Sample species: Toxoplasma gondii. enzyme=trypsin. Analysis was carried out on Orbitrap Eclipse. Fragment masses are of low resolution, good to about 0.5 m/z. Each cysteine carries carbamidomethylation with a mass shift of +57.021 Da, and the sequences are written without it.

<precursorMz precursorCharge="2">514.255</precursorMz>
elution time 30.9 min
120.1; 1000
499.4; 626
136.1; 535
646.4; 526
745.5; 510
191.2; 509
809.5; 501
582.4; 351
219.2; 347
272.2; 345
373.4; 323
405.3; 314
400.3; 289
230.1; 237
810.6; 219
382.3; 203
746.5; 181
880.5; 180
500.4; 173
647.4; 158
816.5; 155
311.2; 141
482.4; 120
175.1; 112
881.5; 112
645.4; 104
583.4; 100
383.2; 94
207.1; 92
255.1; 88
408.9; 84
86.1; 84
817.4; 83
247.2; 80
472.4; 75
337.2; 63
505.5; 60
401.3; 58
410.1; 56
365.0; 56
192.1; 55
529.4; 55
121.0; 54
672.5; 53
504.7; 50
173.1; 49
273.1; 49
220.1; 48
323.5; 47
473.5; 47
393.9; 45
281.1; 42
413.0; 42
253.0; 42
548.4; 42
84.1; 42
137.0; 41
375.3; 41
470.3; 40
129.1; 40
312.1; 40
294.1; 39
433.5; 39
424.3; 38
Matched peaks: {"y1": 175.1, "y2": 272.2, "y3": 400.3, "y4": 499.4, "y5": 646.4, "y6": 809.5, "y6²⁺": 405.3, "y7": 880.5, "b2": 219.2, "b3": 382.3, "b4": 529.4, "y2-NH3": 255.1, "y4-NH3": 482.4, "a2": 191.2, "prec-H2O²⁺": 505.5, "Imm-Y": 136.1, "y3 13C": 401.3, "y4 13C": 500.4, "y5 13C": 647.4, "y6 13C": 810.6, "y7 13C": 881.5}
Best candidate: FAYM[Oxidation]VQPR
Est. probability: 99%
Modified residues: oxidation on M4; Chemical formula: C47H70N12O12S; Explained intensity: 53%; Cleavages seen: 7 of 7; Protein match: Mitochondrial pyruvate carrier (TGME49_235880, A0A125YT77); Residues: 116-123; Precursor neutral mass: 1026.495 Da; Stretches of unproven order: none